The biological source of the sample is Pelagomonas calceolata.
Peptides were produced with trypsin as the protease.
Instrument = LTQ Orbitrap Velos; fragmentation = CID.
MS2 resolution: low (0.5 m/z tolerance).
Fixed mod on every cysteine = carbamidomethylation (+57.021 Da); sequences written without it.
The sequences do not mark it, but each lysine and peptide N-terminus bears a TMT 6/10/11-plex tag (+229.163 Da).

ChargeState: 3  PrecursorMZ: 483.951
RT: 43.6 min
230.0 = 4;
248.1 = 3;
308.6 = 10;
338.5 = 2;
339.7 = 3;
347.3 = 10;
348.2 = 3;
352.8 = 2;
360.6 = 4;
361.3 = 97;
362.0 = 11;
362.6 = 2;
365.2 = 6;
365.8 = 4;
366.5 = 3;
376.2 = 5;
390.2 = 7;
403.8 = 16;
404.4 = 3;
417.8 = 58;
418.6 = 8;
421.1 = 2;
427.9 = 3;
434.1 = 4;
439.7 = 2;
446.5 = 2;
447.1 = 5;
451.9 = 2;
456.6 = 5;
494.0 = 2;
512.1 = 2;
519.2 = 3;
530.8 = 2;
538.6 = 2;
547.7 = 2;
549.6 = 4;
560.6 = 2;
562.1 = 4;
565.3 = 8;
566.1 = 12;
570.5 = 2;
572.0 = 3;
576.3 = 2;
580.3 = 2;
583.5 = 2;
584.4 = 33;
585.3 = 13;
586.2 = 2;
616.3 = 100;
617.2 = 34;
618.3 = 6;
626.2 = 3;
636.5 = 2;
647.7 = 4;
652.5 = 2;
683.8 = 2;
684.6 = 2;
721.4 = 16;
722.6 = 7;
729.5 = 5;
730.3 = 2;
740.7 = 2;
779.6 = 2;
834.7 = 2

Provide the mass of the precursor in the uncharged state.
1448.831 Da, i.e. (m/z − 1.00728) × 3.

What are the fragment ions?
- y(3) +SQR, 390.2
- y(4) +E, 519.2
- y(5) +P, 616.3
- y(5)^2+, 308.6
- y(6) +L, 729.5
- y(6)^2+, 365.2
- b(3) +LLQ, 584.4
- b(4) +H, 721.4
- b(4)^2+, 361.3
- b(5) +L, 834.7
- b(5)^2+, 417.8
- b(8)-H2O^2+, 565.3
- b(3) M+1, 585.3
- y(5) M+1, 617.2
- b(4) M+1, 722.6

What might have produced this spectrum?
#1 LLQHLPESQR	99%

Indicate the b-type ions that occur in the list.
b3, b4 and b5.